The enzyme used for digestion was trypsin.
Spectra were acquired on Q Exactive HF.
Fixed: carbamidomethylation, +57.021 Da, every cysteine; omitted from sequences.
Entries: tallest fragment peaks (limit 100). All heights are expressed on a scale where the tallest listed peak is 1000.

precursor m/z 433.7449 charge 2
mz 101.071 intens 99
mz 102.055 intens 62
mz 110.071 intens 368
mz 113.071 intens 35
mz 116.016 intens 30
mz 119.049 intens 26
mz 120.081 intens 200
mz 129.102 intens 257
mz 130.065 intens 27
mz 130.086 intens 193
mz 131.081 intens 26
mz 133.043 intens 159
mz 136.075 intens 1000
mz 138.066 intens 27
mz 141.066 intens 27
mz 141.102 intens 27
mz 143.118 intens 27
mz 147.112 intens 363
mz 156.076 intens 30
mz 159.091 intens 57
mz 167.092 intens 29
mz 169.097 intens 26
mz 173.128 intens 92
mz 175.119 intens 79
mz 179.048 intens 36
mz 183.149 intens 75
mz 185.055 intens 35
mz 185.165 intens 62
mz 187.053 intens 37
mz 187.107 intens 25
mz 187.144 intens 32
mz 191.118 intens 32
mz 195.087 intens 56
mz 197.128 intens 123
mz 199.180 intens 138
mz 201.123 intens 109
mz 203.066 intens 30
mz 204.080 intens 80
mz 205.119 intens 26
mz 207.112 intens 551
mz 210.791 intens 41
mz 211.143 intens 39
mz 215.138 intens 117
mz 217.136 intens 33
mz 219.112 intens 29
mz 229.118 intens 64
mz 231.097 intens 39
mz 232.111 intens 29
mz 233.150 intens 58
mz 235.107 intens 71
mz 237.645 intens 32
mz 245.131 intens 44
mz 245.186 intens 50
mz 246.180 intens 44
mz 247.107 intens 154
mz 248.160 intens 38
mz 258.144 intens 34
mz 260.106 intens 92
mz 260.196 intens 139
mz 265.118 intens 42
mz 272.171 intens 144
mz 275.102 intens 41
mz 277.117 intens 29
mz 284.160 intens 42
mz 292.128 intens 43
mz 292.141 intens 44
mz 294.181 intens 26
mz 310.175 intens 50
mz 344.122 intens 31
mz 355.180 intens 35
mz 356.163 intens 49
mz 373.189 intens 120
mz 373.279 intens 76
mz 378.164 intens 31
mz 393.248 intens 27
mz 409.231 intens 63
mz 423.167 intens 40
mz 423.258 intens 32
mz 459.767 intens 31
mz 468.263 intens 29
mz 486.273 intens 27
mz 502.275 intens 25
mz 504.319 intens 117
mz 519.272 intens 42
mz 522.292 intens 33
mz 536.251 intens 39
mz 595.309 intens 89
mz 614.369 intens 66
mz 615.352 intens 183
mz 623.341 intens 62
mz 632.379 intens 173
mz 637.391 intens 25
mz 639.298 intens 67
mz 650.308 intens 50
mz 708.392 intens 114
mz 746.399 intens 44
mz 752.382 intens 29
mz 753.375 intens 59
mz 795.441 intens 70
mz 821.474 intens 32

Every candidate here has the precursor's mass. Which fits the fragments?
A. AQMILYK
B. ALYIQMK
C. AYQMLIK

C - AYQMLIK. Count of matched b and y ions: 4 for A, 2 for B and 7 for C.

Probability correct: 99%
Peak labels: 101.071 [Imm-Q], 129.102 [y1-H2O], 130.086 [y1-NH3], 136.075 [Imm-Y], 147.112 [y1], 207.112 [a2], 235.107 [b2], 260.196 [y2], 373.189 [int QML], 373.279 [y3], 423.167 [int YQM], 486.273 [int QMLI], 504.319 [y4], 536.251 [int YQML], 615.352 [y5-NH3], 632.379 [y5], 795.441 [y6]